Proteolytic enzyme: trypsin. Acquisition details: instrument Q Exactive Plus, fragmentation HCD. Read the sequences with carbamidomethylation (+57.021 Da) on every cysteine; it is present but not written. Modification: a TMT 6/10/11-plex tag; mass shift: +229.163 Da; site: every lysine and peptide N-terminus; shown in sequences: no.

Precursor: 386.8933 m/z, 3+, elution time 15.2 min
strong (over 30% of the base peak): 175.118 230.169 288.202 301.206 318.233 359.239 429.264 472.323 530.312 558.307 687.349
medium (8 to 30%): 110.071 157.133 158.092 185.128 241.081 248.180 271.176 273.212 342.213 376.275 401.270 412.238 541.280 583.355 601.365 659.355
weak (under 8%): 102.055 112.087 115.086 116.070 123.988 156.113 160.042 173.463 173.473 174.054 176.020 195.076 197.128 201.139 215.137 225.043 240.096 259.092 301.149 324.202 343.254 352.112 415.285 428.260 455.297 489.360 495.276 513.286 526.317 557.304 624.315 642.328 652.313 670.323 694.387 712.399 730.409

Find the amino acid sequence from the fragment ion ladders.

A precursor at m/z 386.8933 with charge 3+ means a neutral mass of 1157.658 Da.

Stepping through the y ions from the C-terminus, beginning from water plus a proton (19.018):
y1 175.118: +156.100 = R
y2 288.202: +113.084 = L/I
y3 359.239: +71.037 = A
y4 472.323: +113.084 = L/I
y5 601.365: +129.042 = E
y6 730.409: +129.044 = E
The gap from the last y ion to the whole peptide (MH+) is 428.26, which corresponds to possibly A + Q, after taking off the terminal +229.16 (order not shown)

b ions in order from the N-terminus, measured from a proton (1.007):
b1 301.206: +300.199 = A with the terminal +229.16
b2 429.264: +128.058 = Q
b3 558.307: +129.043 = E
b4 687.349: +129.042 = E

For the matched peptide, AQEELAIR, the calculated mass is 1157.661 Da. The ladders do not distinguish L from I.

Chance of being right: 99%
Peaks accounted for:
ion	m/z
immonium E	102.055
immonium R-NH3	112.087
int. LA-CO	157.133
y1-NH3	158.092
y1	175.118
int. LA	185.128
whole tag	230.169
int. EE-H2O	241.081
int. EE	259.092
y2-NH3	271.176
a1	273.212
y2	288.202
b1	301.206
y3-NH3	342.213
y3	359.239
a2	401.270
b2-NH3	412.238
b2	429.264
y4-NH3	455.297
y4	472.323
a3	530.312
b3-NH3	541.280
b3	558.307
y5-H2O	583.355
y5	601.365
a4	659.355
b4-NH3	670.323
b4	687.349
y6-H2O	712.399
y6	730.409